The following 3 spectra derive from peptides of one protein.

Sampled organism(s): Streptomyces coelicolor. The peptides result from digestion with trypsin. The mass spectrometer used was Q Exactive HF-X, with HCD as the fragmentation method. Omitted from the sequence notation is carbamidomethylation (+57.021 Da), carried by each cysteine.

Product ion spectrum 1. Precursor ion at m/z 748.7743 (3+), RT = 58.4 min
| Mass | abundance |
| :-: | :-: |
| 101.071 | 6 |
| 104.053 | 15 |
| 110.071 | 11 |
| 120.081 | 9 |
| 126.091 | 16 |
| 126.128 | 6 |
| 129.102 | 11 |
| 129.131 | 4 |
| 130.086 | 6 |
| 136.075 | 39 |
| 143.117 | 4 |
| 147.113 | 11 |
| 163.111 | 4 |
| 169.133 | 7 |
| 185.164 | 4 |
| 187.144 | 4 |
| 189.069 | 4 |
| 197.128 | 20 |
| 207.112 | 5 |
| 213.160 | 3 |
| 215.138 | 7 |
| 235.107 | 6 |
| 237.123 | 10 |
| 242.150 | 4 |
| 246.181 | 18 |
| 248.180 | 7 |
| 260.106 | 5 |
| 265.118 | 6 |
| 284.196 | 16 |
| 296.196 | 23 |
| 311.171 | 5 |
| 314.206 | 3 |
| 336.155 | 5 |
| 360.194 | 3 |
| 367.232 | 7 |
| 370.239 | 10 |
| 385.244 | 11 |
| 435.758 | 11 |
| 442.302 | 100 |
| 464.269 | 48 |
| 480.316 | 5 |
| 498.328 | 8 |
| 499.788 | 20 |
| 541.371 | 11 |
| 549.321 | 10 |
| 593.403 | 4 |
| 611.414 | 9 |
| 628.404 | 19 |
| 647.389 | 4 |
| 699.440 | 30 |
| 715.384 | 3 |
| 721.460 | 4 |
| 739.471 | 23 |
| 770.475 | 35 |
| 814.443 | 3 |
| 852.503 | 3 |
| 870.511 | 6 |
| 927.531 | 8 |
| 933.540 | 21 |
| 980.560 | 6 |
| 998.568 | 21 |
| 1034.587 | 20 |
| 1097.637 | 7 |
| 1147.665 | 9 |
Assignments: 101.071 -> Imm-Q; 104.053 -> Imm-M; 126.091 -> Imm-K(ac)-NH3; 129.102 -> y1-H2O; 130.086 -> y1-NH3; 136.075 -> Imm-Y; 143.117 -> Imm-K(ac); 147.113 -> y1; 169.133 -> internal VP-CO; 185.164 -> internal VL-CO; 187.144 -> internal TL-CO; 189.069 -> internal MG; 197.128 -> internal VP; 207.112 -> internal YA-CO; 213.160 -> internal VL; 215.138 -> internal TL; 235.107 -> internal YA; 237.123 -> internal TY-CO; 242.150 -> internal LQ; 246.181 -> y2; 260.106 -> internal QM; 265.118 -> internal TY; 284.196 -> b2; 296.196 -> internal VPV; 314.206 -> internal VLT; 336.155 -> internal TYA; 367.232 -> b3-H2O; 370.239 -> b6^2; 385.244 -> b3; 435.758 -> b7^2; 442.302 -> y4; 464.269 -> b8^2; 480.316 -> b4-H2O; 498.328 -> b4; 499.788 -> b9^2; 541.371 -> y5; 549.321 -> b10^2; 593.403 -> b5-H2O; 611.414 -> b5; 628.404 -> y6; 647.389 -> b12-H2O^2; 699.440 -> y7; 721.460 -> b6-H2O; 739.471 -> b6; 770.475 -> y8; 852.503 -> b7-H2O; 870.511 -> b7; 927.531 -> b8; 933.540 -> y9; 980.560 -> b9-H2O; 998.568 -> b9; 1034.587 -> y10; 1097.637 -> b10; 1147.665 -> y11
Interpretation: LK(+42.01)TLLQMGAVLTYAASVPVVK
Estimated confidence: very likely
Competing matches: (+42.01)-LKTLLQMGAVLTYAASVPVVK - long shot

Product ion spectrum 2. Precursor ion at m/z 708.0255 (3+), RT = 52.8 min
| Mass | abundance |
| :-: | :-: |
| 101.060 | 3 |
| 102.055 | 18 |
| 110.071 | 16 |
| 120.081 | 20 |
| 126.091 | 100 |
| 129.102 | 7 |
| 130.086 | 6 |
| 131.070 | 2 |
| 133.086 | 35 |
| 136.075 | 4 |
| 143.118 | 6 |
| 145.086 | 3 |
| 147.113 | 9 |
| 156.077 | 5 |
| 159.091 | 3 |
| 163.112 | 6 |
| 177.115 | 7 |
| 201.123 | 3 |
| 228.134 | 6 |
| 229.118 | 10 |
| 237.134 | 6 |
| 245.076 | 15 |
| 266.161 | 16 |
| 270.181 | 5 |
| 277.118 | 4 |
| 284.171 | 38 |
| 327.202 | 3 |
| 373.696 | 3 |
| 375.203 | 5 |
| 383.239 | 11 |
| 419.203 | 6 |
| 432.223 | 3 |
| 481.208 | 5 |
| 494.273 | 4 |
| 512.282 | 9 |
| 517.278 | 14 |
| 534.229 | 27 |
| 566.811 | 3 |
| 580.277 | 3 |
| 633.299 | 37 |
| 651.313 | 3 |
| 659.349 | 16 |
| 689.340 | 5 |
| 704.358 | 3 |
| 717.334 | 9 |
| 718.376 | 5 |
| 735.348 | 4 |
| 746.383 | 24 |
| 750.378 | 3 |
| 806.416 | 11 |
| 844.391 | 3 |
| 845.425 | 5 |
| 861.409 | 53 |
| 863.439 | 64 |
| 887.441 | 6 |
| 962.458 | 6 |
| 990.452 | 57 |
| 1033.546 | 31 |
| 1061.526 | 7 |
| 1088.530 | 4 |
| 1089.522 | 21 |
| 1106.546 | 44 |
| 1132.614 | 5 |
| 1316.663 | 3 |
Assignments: 102.055 -> Imm-E; 110.071 -> Imm-H; 120.081 -> Imm-F; 126.091 -> Imm-K(ac)-NH3; 129.102 -> y1-H2O; 130.086 -> y1-NH3; 143.118 -> Imm-K(ac); 147.113 -> y1; 201.123 -> internal LD-CO; 228.134 -> internal K(+42.01)G; 229.118 -> internal LD; 237.134 -> internal VH; 245.076 -> internal DE; 266.161 -> y2-H2O; 270.181 -> internal VK(+42.01); 277.118 -> internal FE; 284.171 -> y2; 327.202 -> internal VK(+42.01)G; 373.696 -> b6^2; 375.203 -> internal K(+42.01)GF; 383.239 -> y3; 419.203 -> b3; 432.223 -> y7^2; 481.208 -> internal GFFE; 494.273 -> y4-H2O; 512.282 -> y4; 517.278 -> y8^2; 534.229 -> b4; 566.811 -> y9^2; 633.299 -> b5; 659.349 -> y5; 746.383 -> b6; 806.416 -> y6; 845.425 -> y7-H2O; 861.409 -> b7; 863.439 -> y7; 962.458 -> a8; 990.452 -> b8; 1033.546 -> y8; 1061.526 -> precursor^2; 1089.522 -> b9; 1132.614 -> y9
Interpretation: RFDDVLDEVK(+42.01)GFFEVHK
Estimated confidence: near certain

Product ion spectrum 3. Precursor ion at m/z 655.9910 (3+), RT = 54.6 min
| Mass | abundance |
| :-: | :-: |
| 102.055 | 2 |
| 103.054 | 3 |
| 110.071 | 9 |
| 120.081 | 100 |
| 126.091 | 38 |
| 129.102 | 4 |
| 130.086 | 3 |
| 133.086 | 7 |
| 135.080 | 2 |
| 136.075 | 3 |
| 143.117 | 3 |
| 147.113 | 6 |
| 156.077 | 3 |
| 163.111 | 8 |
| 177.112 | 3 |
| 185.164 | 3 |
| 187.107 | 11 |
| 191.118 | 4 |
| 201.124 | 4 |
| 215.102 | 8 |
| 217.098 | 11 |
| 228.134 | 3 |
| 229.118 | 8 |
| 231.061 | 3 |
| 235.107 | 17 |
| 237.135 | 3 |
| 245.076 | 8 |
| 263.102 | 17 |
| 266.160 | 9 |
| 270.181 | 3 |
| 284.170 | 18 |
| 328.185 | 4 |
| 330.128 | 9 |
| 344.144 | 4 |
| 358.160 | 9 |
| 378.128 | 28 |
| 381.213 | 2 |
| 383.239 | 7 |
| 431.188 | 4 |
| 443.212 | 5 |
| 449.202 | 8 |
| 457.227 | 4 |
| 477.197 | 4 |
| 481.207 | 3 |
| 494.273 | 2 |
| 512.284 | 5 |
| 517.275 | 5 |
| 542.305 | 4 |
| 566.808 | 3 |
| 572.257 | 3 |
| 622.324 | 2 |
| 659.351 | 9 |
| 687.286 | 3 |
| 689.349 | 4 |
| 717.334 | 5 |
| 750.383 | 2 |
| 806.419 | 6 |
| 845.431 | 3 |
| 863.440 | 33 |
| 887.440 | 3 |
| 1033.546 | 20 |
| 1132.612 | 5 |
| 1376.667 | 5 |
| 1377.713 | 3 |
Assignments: 102.055 -> Imm-E; 110.071 -> Imm-H; 120.081 -> Imm-F; 126.091 -> Imm-K(ac)-NH3; 129.102 -> y1-H2O; 130.086 -> y1-NH3; 143.117 -> Imm-K(ac); 147.113 -> y1; 187.107 -> internal DV-CO; 201.124 -> internal LD-CO; 215.102 -> internal DV; 228.134 -> internal K(+42.01)G; 229.118 -> internal LD; 231.061 -> internal DD; 235.107 -> a2; 237.135 -> internal VH; 245.076 -> internal DE; 263.102 -> b2; 266.160 -> y2-H2O; 270.181 -> internal VK(+42.01); 284.170 -> y2; 328.185 -> internal DVL; 330.128 -> internal DDV; 344.144 -> internal DEV; 358.160 -> internal LDE; 378.128 -> b3; 383.239 -> y3; 443.212 -> internal DDVL; 449.202 -> a4; 457.227 -> internal VLDE; 477.197 -> b4; 481.207 -> internal GFFE; 494.273 -> y4-H2O; 512.284 -> y4; 517.275 -> y8^2; 566.808 -> y9^2; 572.257 -> b10-NH3^2; 622.324 -> y10-H2O^2; 659.351 -> y5; 806.419 -> y6; 845.431 -> y7-H2O; 863.440 -> y7; 1033.546 -> y8; 1132.612 -> y9
Interpretation: FDDVLDEVK(+42.01)GFFEVHK
Estimated confidence: near certain

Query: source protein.
Phospho-2-dehydro-3-deoxyheptonate aldolase (aroH, P80574).

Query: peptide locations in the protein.
LKTLLQMGAVLTYAASVPVVK (90-110), RFDDVLDEVKGFFEVHK (370-386), FDDVLDEVKGFFEVHK (371-386).

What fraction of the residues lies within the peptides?
Coverage 8% (38/450 residues).